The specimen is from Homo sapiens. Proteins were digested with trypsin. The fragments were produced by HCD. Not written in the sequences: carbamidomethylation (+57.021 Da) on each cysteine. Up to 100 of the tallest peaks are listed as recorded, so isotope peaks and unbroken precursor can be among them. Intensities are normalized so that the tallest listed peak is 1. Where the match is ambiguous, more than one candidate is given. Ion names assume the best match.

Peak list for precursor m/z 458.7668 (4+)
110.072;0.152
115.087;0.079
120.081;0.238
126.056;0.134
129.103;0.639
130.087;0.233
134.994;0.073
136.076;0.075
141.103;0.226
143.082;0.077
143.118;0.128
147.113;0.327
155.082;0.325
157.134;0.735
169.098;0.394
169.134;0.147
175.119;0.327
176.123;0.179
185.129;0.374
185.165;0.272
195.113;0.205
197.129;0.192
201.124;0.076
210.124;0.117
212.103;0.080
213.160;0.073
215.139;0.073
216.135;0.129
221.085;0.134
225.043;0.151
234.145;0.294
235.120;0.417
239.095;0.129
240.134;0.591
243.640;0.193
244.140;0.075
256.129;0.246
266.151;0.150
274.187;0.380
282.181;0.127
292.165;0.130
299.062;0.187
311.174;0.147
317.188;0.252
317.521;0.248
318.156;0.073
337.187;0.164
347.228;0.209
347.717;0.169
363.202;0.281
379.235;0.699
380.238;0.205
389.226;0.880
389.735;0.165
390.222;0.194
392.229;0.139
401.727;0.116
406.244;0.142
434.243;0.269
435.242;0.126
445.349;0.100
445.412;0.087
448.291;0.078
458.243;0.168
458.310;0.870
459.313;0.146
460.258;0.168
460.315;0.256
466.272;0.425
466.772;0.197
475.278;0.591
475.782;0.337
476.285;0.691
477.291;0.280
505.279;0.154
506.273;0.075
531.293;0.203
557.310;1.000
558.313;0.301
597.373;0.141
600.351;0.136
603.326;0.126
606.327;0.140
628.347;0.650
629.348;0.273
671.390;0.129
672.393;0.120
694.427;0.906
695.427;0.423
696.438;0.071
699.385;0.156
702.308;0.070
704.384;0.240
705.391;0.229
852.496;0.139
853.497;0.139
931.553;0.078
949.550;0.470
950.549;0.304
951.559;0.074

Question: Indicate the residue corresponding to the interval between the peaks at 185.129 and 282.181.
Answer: The two peaks differ by 97.052; this matches proline (P), residue mass 97.053.

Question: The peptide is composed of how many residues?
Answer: 19 residues in total.

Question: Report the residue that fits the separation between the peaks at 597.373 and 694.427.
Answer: Subtraction gives 97.054, which matches the residue mass of proline (P) (97.053).

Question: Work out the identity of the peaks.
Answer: y1 147.113, y2 234.145, y3 347.228, y5 597.373, y6 694.427, y6++ 347.717, y8 852.496, y9 949.550, y9++ 475.278, y9+++ 317.188, b2 185.129, b3 282.181, b4 379.235, b5 476.285, y1-H2O 129.103, y1-NH3 130.087, y2-H2O 216.135, y9-H2O++ 466.272, a2 157.134, a5 448.291, internal PAA 240.134, internal PGT 256.129, internal APP 266.151, internal PPP 292.165, internal PAAA 311.174, internal PPAA 337.187, internal APPP 363.202, internal PPPAA 434.243, internal PPPPA 460.258, internal PPPAAA 505.279, internal PPPPAA 531.293, internal PPPPPA 557.310, internal PGTPHL 603.326, Imm-H 110.072, y9+++ iso1 317.521, b4 iso1 380.238, y9-H2O++ iso1 466.772, y9++ iso1 475.782, b5 iso1 477.291, internal PPPPPA iso1 558.313, y6 iso1 695.427, y8 iso1 853.497, y9 iso1 950.549, y9 iso2 951.559

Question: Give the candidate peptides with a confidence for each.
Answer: LAPPPPPAAAPGTPHLLSK
Confidence: confident, 99%

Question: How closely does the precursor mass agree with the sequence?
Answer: Taking 458.7662 as the calculated m/z, the error equals +1.4 ppm.

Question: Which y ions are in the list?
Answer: y1, y2, y3, y5, y6, y8 and y9.

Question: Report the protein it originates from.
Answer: Probable fibrosin-1 (FBRS, Q9HAH7), residues 409 to 427.

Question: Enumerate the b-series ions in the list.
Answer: b2, b3, b4 and b5.